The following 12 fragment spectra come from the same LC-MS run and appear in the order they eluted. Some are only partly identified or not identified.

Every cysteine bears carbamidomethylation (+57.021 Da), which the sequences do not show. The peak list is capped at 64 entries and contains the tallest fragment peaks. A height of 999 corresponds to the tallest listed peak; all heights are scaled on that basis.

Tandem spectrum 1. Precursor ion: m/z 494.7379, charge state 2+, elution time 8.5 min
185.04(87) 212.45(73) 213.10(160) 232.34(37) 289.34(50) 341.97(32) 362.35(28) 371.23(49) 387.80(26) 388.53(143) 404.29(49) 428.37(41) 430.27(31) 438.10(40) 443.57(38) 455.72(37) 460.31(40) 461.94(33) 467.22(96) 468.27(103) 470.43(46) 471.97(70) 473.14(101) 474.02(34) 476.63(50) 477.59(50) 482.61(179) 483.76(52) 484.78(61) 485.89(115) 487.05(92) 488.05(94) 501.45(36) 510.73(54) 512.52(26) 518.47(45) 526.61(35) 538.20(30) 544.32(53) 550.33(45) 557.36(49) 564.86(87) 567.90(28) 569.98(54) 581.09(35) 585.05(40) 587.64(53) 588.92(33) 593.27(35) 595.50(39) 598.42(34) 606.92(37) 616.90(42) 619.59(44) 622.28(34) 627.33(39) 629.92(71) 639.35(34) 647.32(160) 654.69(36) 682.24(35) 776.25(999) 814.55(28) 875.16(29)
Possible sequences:
1. LVEENDGGR (99%)
Fragment matches: [(404.29, "y4"), (647.32, "y6"), (776.25, "y7"), (388.53, "y7(2+)"), (213.10, "b2"), (682.24, "b6-H2O"), (185.04, "a2"), (485.89, "precursor-H2O(2+)")]

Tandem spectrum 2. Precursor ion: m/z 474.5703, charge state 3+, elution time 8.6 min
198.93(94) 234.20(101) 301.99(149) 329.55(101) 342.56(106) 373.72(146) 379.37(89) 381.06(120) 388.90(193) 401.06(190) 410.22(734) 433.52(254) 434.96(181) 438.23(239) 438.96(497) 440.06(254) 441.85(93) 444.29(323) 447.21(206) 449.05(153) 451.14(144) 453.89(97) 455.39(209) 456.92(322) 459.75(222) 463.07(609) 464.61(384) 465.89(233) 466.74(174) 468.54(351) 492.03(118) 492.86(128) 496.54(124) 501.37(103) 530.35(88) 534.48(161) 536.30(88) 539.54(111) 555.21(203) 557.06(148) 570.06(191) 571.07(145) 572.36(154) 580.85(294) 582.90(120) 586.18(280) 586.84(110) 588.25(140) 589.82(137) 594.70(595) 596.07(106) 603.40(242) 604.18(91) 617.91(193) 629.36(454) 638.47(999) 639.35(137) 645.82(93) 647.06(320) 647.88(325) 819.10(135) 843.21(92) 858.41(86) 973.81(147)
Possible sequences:
1. NFRGKPGENGMSK (98%)
Fragment matches: [(536.30, "y5"), (410.22, "y8(2+)"), (580.85, "y11(2+)"), (603.40, "b5"), (379.37, "b7(2+)"), (594.70, "b11(2+)"), (638.47, "b12(2+)"), (629.36, "b12-H2O(2+)"), (234.20, "y2 or a2"), (468.54, "precursor-H2O(3+)")]

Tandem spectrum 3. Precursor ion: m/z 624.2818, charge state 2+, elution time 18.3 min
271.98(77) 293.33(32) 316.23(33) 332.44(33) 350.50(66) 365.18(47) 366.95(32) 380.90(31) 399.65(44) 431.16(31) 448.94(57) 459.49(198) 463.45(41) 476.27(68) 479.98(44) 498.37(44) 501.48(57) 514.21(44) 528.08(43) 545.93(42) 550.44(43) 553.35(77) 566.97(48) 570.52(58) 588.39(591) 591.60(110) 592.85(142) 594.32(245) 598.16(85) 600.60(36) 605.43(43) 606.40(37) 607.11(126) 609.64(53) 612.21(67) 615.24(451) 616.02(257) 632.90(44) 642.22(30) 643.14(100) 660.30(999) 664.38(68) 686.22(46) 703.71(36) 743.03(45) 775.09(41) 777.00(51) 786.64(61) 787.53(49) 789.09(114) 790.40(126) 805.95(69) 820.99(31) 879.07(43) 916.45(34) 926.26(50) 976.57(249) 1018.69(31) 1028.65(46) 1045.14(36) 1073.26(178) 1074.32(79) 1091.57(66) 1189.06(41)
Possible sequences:
1. RDWSDEHFR (99%)
Fragment matches: [(459.49, "y3"), (588.39, "y4"), (790.40, "y6"), (976.57, "y7"), (1091.57, "y8"), (660.30, "b5"), (789.09, "b6"), (1073.26, "b8"), (642.22, "b5-H2O"), (643.14, "b5-NH3"), (615.24, "precursor-H2O(2+)"), (1074.32, "b8 13C")]

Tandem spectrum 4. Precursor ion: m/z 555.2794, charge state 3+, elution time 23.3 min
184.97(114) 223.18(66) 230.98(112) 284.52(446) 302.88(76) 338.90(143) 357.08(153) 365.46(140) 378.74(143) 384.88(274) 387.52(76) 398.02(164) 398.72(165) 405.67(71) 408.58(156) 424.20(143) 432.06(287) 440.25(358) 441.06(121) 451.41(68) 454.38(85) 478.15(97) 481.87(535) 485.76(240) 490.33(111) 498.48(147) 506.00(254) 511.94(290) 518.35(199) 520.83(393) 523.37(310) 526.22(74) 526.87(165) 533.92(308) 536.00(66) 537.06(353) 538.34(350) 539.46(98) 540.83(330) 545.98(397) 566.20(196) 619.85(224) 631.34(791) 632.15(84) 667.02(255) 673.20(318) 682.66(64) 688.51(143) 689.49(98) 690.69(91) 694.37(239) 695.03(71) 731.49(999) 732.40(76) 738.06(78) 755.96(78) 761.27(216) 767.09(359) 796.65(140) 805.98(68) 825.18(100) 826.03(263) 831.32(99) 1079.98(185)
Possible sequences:
1. MASLYGATLHTQSQR (99%)
Fragment matches: [(518.35, "y4"), (378.74, "y6(2+)"), (485.76, "y8(2+)"), (631.34, "y11(2+)"), (731.49, "y13(2+)"), (767.09, "y14(2+)"), (511.94, "y14(3+)"), (566.20, "b5"), (694.37, "b7"), (523.37, "b10(2+)"), (338.90, "b7-H2O(2+)")]

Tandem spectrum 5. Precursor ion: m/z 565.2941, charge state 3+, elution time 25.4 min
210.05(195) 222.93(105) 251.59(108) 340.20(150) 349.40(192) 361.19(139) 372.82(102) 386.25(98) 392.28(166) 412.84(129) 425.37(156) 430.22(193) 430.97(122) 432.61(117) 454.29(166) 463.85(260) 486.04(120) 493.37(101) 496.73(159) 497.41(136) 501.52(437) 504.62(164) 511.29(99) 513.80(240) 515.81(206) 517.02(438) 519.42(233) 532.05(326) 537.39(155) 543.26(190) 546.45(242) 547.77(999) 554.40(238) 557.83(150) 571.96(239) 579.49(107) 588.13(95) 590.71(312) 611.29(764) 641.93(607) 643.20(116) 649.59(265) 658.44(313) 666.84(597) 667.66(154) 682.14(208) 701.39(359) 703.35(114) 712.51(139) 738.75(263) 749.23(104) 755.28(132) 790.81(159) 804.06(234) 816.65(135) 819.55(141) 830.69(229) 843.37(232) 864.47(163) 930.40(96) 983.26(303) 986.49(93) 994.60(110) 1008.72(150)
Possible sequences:
1. YGKLDATDEEVIAAAK (99%)
Fragment matches: [(701.39, "y7"), (749.23, "b7"), (864.47, "b8"), (432.61, "b8(2+)"), (497.41, "b9(2+)"), (611.29, "b11(2+)"), (703.35, "b13(2+)"), (738.75, "b14(2+)")]

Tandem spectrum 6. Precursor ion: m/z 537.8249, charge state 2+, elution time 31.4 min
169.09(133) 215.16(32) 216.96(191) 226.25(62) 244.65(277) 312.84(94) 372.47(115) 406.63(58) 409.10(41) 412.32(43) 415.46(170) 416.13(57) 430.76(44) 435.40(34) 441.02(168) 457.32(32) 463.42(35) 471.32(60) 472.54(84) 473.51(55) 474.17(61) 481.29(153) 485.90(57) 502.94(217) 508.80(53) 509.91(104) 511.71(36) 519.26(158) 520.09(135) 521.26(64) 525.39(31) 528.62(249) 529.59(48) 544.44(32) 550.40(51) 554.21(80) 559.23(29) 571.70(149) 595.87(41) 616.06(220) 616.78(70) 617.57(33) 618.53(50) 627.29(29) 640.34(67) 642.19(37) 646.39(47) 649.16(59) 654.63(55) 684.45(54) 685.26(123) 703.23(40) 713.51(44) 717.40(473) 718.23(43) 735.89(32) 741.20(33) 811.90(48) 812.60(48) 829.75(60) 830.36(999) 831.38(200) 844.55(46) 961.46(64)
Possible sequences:
1. LMLTLMKPK (99%)
Fragment matches: [(616.06, "y5"), (717.40, "y6"), (830.36, "y7"), (961.46, "y8"), (481.29, "y8(2+)"), (703.23, "b6"), (441.02, "b4-H2O"), (554.21, "b5-H2O"), (685.26, "b6-H2O"), (216.96, "a2"), (528.62, "precursor-H2O(2+)"), (718.23, "y6 13C")]

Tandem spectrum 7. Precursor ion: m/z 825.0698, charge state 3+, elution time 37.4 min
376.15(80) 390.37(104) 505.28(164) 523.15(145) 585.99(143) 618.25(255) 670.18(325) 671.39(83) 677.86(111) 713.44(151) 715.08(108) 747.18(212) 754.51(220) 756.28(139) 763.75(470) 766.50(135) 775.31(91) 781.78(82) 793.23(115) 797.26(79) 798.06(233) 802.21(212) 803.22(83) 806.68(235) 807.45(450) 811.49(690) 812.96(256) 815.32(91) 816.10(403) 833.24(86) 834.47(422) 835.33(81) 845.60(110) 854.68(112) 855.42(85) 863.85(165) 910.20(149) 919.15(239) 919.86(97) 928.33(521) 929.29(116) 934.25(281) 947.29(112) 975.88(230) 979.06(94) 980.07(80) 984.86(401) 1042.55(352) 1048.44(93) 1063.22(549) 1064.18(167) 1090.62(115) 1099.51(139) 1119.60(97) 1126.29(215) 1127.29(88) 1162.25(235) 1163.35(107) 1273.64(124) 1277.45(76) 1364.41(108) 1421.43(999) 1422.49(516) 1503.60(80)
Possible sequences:
1. MGHITILTDDQEATLSEIDNTR (90%)
Fragment matches: [(390.37, "y3"), (505.28, "y4"), (618.25, "y5"), (747.18, "y6"), (834.47, "y7"), (947.29, "y8"), (1048.44, "y9"), (1119.60, "y10"), (766.50, "b7"), (677.86, "b12(2+)"), (713.44, "b13(2+)"), (763.75, "b14(2+)"), (863.85, "b16(2+)"), (928.33, "b17(2+)"), (984.86, "b18(2+)"), (1042.55, "b19(2+)"), (1099.51, "b20(2+)"), (811.49, "b15-H2O(2+)"), (975.88, "b18-H2O(2+)"), (1090.62, "b20-H2O(2+)"), (835.33, "y7 13C")]

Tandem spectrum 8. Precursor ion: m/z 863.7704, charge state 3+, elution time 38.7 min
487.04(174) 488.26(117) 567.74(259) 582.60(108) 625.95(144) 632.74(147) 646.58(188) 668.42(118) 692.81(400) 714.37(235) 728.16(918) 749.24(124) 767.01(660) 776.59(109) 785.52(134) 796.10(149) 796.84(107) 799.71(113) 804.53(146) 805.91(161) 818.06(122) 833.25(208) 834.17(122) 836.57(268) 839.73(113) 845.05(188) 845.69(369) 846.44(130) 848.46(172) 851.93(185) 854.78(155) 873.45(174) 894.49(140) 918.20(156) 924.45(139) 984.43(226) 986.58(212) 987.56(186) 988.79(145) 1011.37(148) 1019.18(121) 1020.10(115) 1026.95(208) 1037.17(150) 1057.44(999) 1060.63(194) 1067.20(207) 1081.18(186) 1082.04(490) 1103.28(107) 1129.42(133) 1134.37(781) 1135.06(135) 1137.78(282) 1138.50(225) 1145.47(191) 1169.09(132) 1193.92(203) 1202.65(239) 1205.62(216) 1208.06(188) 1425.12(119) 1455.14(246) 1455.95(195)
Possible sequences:
1. AAGHTITELYPTEAPITSDADFIR (90%)
Fragment matches: [(924.45, "y8"), (1134.37, "y10"), (1205.62, "y11"), (767.01, "y14(2+)"), (848.46, "y15(2+)"), (894.49, "b9"), (1057.44, "b10"), (692.81, "b13(2+)"), (728.16, "b14(2+)"), (833.25, "b16(2+)"), (1208.06, "b23(2+)")]

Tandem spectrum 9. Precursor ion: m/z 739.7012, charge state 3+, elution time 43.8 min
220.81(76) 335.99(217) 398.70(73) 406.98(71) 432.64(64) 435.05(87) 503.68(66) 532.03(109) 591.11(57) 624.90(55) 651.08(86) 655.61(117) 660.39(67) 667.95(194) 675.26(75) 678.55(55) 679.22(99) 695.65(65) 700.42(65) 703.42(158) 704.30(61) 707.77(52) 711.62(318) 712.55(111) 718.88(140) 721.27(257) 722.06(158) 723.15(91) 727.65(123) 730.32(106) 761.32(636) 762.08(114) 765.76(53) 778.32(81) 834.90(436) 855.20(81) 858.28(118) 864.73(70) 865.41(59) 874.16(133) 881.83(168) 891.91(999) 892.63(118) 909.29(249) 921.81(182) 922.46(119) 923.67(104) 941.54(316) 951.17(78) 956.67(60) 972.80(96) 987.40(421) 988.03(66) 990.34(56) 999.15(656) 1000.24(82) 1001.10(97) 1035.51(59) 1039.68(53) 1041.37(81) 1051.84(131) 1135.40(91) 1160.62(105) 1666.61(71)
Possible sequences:
1. GYDVNFVSNFTDVDDKIIR (99%)
Fragment matches: [(858.28, "y7"), (711.62, "y12(2+)"), (761.32, "y13(2+)"), (834.90, "y14(2+)"), (891.91, "y15(2+)"), (941.54, "y16(2+)"), (999.15, "y17(2+)"), (335.99, "b3"), (435.05, "b4"), (730.32, "b13(2+)"), (909.29, "b16(2+)"), (679.22, "b6-NH3"), (865.41, "b8-NH3"), (778.32, "b7-NH3 or b14-H2O(2+)")]

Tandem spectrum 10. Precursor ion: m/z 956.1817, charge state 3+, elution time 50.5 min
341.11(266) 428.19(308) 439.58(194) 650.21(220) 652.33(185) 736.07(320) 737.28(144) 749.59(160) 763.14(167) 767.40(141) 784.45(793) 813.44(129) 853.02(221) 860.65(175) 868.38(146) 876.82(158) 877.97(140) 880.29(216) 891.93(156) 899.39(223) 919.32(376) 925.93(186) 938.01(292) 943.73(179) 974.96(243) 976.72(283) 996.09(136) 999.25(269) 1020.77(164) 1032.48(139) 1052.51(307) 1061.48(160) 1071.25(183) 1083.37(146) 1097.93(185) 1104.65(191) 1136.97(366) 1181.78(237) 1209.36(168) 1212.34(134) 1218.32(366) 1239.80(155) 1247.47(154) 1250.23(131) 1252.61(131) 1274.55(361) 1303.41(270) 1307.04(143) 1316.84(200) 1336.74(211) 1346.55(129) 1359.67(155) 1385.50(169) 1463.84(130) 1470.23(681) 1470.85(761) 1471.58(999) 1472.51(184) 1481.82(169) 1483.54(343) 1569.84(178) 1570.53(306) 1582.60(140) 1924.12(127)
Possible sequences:
1. QVLPIVIDAGTNNEQLLEDPLYLGNK (60%)
Fragment matches: [(919.32, "y8"), (1274.55, "y11"), (880.29, "y15(2+)"), (1052.51, "y19(2+)"), (341.11, "b3"), (650.21, "b6"), (974.96, "b18(2+)"), (1032.48, "b19(2+)"), (1136.97, "b21(2+)"), (1218.32, "b22(2+)"), (1303.41, "b24(2+)")]

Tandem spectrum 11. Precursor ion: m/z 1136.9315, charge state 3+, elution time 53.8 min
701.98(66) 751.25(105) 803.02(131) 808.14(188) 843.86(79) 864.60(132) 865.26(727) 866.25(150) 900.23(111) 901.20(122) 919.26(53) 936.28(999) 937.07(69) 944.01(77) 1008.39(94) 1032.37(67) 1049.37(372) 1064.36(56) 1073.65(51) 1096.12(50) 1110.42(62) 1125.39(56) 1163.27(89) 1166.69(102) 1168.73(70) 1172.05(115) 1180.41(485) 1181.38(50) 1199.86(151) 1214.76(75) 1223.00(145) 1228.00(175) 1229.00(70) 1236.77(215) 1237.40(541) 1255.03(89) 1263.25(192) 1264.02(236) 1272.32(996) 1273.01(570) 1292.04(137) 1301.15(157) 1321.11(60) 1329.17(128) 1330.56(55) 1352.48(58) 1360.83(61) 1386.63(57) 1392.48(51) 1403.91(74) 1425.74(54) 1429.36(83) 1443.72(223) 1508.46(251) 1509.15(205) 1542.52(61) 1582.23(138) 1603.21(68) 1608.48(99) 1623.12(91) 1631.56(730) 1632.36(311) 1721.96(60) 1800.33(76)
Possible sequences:
1. NLFLLTTKPVLYVANISEEDVIAGGDNEM[Oxidation]VK (99%)
Fragment matches: [(751.25, "y6"), (808.14, "y7"), (865.26, "y8"), (936.28, "y9"), (1049.37, "y10"), (1263.25, "y12"), (1392.48, "y13"), (1608.48, "y15"), (1403.91, "b12"), (901.20, "b16(2+)"), (1073.65, "b19(2+)"), (1180.41, "b21(2+)"), (1237.40, "b22(2+)"), (1272.32, "b23(2+)"), (1301.15, "b24(2+)"), (1631.56, "b30(2+)"), (919.26, "y9-NH3"), (1032.37, "y10-NH3"), (1386.63, "b12-NH3"), (1228.00, "b22-H2O(2+)"), (1292.04, "b24-H2O(2+)"), (1172.05, "b21-NH3(2+) or b21-H2O(2+)"), (1582.23, "b29(2+) or y29-H2O(2+)"), (1623.12, "b30-H2O(2+) or b30-NH3(2+)"), (866.25, "y8 13C")]

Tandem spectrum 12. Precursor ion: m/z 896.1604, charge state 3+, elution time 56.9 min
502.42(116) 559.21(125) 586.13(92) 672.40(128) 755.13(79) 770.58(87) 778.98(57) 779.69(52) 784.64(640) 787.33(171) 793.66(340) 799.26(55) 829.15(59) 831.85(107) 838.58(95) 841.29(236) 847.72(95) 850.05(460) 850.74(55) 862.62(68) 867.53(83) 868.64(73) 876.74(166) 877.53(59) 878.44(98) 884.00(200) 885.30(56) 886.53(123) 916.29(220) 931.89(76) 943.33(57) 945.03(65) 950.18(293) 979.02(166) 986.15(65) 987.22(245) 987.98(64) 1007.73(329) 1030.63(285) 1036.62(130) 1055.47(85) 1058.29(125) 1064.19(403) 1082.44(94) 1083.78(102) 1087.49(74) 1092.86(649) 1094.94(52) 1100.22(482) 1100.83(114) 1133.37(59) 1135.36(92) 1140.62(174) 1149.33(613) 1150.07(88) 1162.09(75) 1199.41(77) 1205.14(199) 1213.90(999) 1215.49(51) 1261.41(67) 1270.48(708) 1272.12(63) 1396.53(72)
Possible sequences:
1. KEM[Oxidation]LQDIAILTGGTVIAEDLGLELK (99%)
Fragment matches: [(559.21, "y5"), (672.40, "y6"), (787.33, "y7"), (916.29, "y8"), (987.22, "y9"), (1100.22, "y10"), (1199.41, "y11"), (1058.29, "b9"), (586.13, "b10(2+)"), (793.66, "b15(2+)"), (850.05, "b16(2+)"), (950.18, "b18(2+)"), (1007.73, "b19(2+)"), (1064.19, "b20(2+)"), (1092.86, "b21(2+)"), (1149.33, "b22(2+)"), (1213.90, "b23(2+)"), (1270.48, "b24(2+)"), (1082.44, "y10-H2O"), (784.64, "b15-H2O(2+)"), (841.29, "b16-H2O(2+)"), (1055.47, "b20-H2O(2+)"), (1140.62, "b22-H2O(2+)"), (1205.14, "b23-H2O(2+)")]

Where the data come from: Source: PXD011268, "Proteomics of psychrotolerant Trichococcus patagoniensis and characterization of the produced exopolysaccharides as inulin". The sample analysed here came from Trichococcus patagoniensis. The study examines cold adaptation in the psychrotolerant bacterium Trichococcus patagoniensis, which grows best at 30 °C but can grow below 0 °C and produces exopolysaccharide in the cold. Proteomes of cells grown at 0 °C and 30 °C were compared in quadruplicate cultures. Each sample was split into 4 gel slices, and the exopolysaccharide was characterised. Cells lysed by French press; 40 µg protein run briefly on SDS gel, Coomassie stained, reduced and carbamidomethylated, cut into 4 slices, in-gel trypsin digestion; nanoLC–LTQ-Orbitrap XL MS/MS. Sample conditions: strain: DSM 18806T; material: cells; treatment: growth at 30 °C; extract: French press lysate, in-gel tryptic digest; fraction: gel slice b. The digest was prepared with trypsin. Peptide fragmentation: CID. MS2 resolution: low (0.5 m/z tolerance).